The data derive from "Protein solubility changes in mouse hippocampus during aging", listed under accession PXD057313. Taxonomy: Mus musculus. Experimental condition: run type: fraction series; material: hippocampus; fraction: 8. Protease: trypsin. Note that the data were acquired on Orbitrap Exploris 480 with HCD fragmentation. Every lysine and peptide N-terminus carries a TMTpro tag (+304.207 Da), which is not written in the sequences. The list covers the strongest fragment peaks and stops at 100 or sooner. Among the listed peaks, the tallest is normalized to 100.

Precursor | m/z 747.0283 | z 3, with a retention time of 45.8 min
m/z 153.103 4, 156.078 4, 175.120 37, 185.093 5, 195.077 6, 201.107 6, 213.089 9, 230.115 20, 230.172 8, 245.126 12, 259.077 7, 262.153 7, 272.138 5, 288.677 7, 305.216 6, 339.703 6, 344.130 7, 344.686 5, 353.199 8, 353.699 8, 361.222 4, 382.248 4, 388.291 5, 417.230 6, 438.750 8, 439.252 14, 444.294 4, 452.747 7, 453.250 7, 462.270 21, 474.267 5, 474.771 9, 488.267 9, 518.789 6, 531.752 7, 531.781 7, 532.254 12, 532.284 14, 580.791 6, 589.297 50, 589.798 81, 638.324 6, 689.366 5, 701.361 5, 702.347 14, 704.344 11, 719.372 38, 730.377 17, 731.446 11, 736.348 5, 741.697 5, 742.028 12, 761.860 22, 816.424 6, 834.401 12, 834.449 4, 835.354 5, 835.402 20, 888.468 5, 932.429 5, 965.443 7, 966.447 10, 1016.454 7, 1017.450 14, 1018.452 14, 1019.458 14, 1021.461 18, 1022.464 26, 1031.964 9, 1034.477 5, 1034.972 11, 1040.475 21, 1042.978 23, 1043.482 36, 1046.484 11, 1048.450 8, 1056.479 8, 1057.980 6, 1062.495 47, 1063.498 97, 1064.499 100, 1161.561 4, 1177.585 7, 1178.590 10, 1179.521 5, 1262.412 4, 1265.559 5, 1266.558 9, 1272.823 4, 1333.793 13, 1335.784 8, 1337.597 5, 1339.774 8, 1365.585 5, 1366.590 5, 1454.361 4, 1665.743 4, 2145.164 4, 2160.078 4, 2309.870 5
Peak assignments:
175.120	y1 +R
262.153	y2 +S
361.222	y3 +V
462.270	y4 +T
719.372	y6 +QE
834.401	y7 +D
965.443	y8 +M
1062.495	y9 +P
531.752	y9 2+
288.677	b2 2+ +RD
353.199	b3 2+ +E
417.230	b4 2+ +Q
452.747	b5 2+ +A
488.267	b6 2+ +A
531.781	b7 2+ +S
1177.585	b8 +D
589.297	b8 2+
245.126	y2-NH3
701.361	y6-H2O
702.347	y6-NH3
344.686	b3-NH3 2+
816.424	b4-NH3
230.115	internal AAS
344.130	internal DPM
305.216	tag ion
453.250	b5 2+ isotope
1178.590	b8 isotope
Proposed sequence: RDEQAASDPMDQETVSR
Match confidence: firm, 99%
Modifications: only the fixed ones
Formula: C83[13C]7H148N26[15N]2O36S
Monoisotopic mass: 2238.0507 Da
Explained intensity: 29%
Bonds covered: 14 of 16
Protein match: Protein MON2 homolog (Mon2, Q80TL7)
Residues the ladder does not order: R1-D2, Q12-E13